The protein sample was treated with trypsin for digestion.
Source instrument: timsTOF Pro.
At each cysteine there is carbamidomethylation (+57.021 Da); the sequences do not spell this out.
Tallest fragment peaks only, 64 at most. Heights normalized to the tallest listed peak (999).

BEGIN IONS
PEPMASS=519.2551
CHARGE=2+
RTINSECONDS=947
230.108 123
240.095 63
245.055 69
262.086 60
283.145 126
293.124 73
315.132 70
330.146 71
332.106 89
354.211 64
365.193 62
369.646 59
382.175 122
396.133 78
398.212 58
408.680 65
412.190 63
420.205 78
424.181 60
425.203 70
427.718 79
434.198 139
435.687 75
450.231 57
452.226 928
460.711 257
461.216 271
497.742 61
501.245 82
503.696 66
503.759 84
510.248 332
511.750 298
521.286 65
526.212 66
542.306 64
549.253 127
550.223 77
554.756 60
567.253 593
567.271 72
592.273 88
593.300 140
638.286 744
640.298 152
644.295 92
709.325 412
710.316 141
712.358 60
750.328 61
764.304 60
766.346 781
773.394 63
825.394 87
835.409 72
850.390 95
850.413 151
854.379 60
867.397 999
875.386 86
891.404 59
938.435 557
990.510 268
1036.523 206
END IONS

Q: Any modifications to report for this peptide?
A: No modification to report.

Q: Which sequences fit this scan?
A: VATGAADGYGR 99%

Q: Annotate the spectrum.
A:
* 452.226 = y4
* 567.253 = y5
* 638.286 = y6
* 709.325 = y7
* 766.346 = y8
* 867.397 = y9
* 434.198 = y9++
* 938.435 = y10
* 550.223 = y5-NH3
* 425.203 = y9-H2O++
* 460.711 = y10-H2O++
* 510.248 = prec-H2O++
* 315.132 = internal GAAD
* 461.216 = y10-H2O++ M+1

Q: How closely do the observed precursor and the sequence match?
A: Computed m/z 519.2542, giving +1.8 ppm error.

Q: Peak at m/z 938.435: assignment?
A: You are looking at y10 at m/z 938.435, which corresponds to the last 10 residues (ATGAADGYGR), charge 1+.